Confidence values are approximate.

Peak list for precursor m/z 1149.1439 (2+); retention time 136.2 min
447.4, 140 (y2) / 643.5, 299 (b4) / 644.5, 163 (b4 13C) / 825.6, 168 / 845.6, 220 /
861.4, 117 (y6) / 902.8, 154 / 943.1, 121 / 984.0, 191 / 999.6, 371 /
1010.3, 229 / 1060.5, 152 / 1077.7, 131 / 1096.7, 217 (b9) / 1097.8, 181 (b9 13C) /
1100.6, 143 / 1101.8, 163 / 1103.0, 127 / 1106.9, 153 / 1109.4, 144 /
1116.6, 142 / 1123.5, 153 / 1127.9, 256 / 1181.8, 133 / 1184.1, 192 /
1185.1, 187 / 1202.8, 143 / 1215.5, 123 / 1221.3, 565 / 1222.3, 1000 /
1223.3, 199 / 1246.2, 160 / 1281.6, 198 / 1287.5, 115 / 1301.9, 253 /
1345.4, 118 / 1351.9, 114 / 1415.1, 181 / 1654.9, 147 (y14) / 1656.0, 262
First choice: (tmt)-VQAN(deam)LGAPDINIEGLDAK(tmt)
Match probability: 0.25
Other possibilities: something else (0.75)

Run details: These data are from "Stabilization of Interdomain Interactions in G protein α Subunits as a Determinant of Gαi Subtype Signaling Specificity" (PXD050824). Organism of origin: Homo sapiens. Enzyme: trypsin. Note that the data were acquired on Orbitrap Fusion with CID fragmentation. The fragment scans are low resolution (about ±0.5 m/z).